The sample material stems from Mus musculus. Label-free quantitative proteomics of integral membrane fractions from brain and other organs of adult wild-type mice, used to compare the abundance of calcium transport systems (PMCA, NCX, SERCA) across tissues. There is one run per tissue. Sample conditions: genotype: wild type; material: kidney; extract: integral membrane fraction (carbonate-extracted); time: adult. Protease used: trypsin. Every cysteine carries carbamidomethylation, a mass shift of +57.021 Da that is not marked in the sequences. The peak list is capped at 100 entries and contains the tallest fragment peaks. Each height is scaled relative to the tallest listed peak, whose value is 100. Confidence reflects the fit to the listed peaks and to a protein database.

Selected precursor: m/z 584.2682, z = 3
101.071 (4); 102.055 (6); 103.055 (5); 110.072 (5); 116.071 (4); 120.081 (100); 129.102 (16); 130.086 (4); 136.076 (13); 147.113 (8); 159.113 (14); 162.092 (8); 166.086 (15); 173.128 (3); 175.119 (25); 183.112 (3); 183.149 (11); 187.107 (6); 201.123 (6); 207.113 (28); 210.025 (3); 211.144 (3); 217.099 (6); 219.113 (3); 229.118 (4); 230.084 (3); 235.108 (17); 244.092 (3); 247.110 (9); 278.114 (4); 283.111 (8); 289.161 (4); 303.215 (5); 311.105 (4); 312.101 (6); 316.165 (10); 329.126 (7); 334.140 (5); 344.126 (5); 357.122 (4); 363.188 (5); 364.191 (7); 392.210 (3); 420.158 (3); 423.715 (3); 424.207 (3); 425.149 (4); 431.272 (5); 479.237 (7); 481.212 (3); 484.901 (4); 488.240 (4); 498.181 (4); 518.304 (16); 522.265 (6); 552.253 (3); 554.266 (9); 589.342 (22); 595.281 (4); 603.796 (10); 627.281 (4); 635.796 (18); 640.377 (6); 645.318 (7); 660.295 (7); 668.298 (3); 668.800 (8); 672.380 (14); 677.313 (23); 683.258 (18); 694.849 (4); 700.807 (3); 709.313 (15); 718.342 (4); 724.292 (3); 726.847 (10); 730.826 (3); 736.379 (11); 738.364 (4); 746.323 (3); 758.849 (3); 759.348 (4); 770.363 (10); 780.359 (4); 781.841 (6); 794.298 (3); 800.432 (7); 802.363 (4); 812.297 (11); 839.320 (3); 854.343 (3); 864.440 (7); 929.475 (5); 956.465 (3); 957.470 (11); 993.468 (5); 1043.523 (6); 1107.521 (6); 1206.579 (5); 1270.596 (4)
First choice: FSVM[Oxidation]YNEQM[Oxidation]ASQKR (prob. 99%)
Precursor error: +0.8 ppm | Share of listed intensity explained: 63% | Bond coverage: 12 of 13 | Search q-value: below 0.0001 | From protein: UbiE1 (Tmt1a, Q1XG79) | Location: 43-56 | Stretches of unproven order: N6-E7
Labelled peaks:
120.081	imm F
207.113	a2+
175.119	y1+
677.313	y11-CH4SO++
589.342	y5+
635.796	y10++
235.108	b2+
518.304	y4+
709.313	y11++
159.113	int. SV-CO
672.380	y6-CH4SO+
136.076	imm Y
736.379	y6+
770.363	y13-CH4SO++
603.796	y10-CH4SO++
726.847	y12-CH4SO++
316.165	b3-H2O+
247.110	int. VM[Oxidation]
554.266	y9++
283.111	int. M[Oxidation]Y-CO
800.432	y7-CH4SO+
864.440	y7+
187.107	int. SV
217.099	b2-H2O+
522.265	y9-CH4SO++
1043.523	y9-CH4SO+
1107.521	y9+
102.055	imm E
303.215	y2+
929.475	y8-CH4SO+
431.272	y3+
1206.579	y10-CH4SO+
311.105	int. M[Oxidation]Y
1270.596	y10+
627.281	y10-NH3++
802.363	y13++
101.071	imm Q
759.348	y12++ M+1
488.240	y8-H2O++
278.114	int. YN
425.149	int. M[Oxidation]YN
481.212	b4+
700.807	y11-NH3++
423.715	y7-H2O++
758.849	y12++
244.092	int. NE
424.207	y7-NH3++